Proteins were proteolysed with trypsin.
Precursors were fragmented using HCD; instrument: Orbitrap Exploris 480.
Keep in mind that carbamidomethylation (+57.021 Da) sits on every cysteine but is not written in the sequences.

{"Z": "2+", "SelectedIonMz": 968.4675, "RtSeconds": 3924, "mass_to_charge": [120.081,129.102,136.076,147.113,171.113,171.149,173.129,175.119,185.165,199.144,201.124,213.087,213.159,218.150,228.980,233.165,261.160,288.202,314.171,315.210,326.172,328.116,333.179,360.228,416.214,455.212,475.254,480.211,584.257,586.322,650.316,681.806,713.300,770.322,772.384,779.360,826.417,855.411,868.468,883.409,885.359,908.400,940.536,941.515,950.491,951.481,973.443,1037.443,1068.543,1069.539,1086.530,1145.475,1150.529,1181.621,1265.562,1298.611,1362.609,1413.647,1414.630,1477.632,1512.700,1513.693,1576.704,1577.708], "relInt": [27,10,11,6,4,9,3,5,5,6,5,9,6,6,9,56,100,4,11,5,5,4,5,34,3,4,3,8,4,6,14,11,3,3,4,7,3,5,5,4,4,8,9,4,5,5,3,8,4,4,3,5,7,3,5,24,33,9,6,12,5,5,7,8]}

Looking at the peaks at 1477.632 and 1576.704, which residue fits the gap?
Observed difference: 99.072. Matching residue: valine (V). Residue mass: 99.068.

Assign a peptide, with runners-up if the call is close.
FLVVDPDLEEEGIM[Oxidation]DAK (99%)

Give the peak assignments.
147.113 y1 | 218.150 y2 | 333.179 y3 | 480.211 y4 | 650.316 y6 | 779.360 y7 | 908.400 y8 | 1037.443 y9 | 1150.529 y10 | 1265.562 y11 | 1362.609 y12 | 681.806 y12^2 | 1477.632 y13 | 1576.704 y14 | 261.160 b2 | 360.228 b3 | 129.102 y1-H2O | 201.124 y2-NH3 | 416.214 y4-CH4SO | 586.322 y6-CH4SO | 973.443 y9-CH4SO | 1086.530 y10-CH4SO | 1298.611 y12-CH4SO | 1512.700 y14-CH4SO | 233.165 a2 | 171.113 int(GI) | 171.149 int(VV-CO) | 185.165 int(LV-CO) | 199.144 int(VV) | 213.087 int(DP) | 213.159 int(LV) | 314.171 int(VVD) | 326.172 int(PDL) | 328.116 int(DPD) | 455.212 int(PDLE) | 584.257 int(PDLEE) | 713.300 int(PDLEEE) | 120.081 imm. F | 1513.693 y14-CH4SO isotope | 1577.708 y14 isotope